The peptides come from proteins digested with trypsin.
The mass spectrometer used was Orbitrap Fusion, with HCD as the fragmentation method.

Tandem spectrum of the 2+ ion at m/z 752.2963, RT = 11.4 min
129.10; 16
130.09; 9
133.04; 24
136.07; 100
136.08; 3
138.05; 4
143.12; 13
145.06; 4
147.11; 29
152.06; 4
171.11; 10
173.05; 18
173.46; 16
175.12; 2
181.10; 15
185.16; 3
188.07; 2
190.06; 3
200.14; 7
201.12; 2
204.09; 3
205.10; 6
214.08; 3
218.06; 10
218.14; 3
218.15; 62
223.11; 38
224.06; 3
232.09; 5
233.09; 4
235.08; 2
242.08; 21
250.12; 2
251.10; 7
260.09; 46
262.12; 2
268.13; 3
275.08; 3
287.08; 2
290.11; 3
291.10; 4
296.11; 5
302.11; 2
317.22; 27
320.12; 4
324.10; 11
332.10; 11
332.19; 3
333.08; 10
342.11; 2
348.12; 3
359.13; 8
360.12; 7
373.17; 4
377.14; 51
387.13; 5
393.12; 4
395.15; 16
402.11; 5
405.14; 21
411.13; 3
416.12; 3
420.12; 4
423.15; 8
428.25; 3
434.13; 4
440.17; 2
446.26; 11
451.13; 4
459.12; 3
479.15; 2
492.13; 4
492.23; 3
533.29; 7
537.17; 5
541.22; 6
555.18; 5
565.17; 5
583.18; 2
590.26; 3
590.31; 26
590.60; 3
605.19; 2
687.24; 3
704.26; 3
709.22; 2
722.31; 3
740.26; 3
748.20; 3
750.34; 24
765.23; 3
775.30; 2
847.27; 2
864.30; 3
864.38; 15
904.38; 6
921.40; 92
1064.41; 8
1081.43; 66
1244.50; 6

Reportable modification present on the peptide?
Yes. Present: carbamidomethylation on C5 and carbamidomethylation on C8.

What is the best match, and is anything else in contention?
GDSYC(cam)GNC(cam)GSEVAK
Probability correct: 99%

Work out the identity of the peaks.
129.10 is y1-18 | 130.09 is y1-17 | 133.04 is C(cam) immonium | 136.07 is Y immonium | 143.12 is internal VA-28 | 145.06 is a2 | 147.11 is y1 | 171.11 is internal VA | 173.05 is b2 | 190.06 is internal C(cam)G-28 | 200.14 is y2-18 | 201.12 is y2-17 | 218.06 is internal C(cam)G | 218.15 is y2 | 223.11 is internal SY-28 | 232.09 is a3 | 233.09 is internal SY-18 | 242.08 is b3-18 | 251.10 is internal SY | 260.09 is b3 | 275.08 is internal NC(cam) | 296.11 is internal YC(cam)-28 | 317.22 is y3 | 324.10 is internal YC(cam) | 332.10 is internal C(cam)GN | 373.17 is internal GSEV | 393.12 is internal SYC(cam)-18 | 395.15 is a4 | 405.14 is b4-18 | 411.13 is internal SYC(cam) | 423.15 is b4 | 428.25 is y4-18 | 434.13 is internal C(cam)GSE | 446.26 is y4 | 492.13 is internal C(cam)GNC(cam) | 533.29 is y5 | 541.22 is y10(2+) | 555.18 is a5 | 565.17 is b5-18 | 583.18 is b5 | 590.31 is y6 | 750.34 is y7 | 864.38 is y8 | 904.38 is y9-17 | 921.40 is y9 | 1064.41 is y10-17 | 1081.43 is y10 | 1244.50 is y11

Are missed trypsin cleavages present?
Zero missed sites.

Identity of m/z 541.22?
m/z 541.22 represents y10(2+), namely the last 10 residues (CGNCGSEVAK), charge 2+.

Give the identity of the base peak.
The peak at m/z 136.07 is the ion Y immonium, which here means the immonium ion of tyrosine.

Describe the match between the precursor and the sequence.
Calculated m/z 752.2956 implies an error of +1.0 ppm.